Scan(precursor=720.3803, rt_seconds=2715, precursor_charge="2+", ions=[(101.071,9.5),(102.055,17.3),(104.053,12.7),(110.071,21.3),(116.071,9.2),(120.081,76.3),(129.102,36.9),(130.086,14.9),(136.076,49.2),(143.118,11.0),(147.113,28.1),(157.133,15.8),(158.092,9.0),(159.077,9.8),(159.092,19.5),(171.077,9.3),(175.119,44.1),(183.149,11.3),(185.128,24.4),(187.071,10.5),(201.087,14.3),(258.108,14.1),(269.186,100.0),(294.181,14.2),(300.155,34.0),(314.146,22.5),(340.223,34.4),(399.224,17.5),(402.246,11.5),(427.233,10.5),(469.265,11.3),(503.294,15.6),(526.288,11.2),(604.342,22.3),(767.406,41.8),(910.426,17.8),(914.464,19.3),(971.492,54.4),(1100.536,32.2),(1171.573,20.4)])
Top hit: (+42.01)-LLAEGFYTTGAVR - near certain, 99%
Modified residues: acetylation on the N-terminus; Intensity explained: 69%; Bond coverage: 9 of 12; From protein: Myelin proteolipid protein (PLP1, P60201); Protein positions: 86-98; Protein's organism: Homo sapiens; Residues whose order the peaks leave open: L1-L2, G10-V12
Fragment assignments:
y1: 175.119
y4: 402.246
y5: 503.294
y6: 604.342
y7: 767.406
y8: 914.464
y9: 971.492
y10: 1100.536
y11: 1171.573
b2: 269.186
b3: 340.223
b4: 469.265
b5: 526.288
y1-NH3: 158.092
int LA-CO: 157.133
int TG: 159.077
int LA: 185.128
int EG: 187.071
int AE: 201.087
int AEG: 258.108
imm(E): 102.055
imm(F): 120.081
imm(Y): 136.076

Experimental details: Origin (species): Homo sapiens. Sample conditions: run type: fraction series; material: post-mortem brain tissue; clinical group: dementia; fraction: ERLIC fraction 04. Ion dissociation was performed by HCD.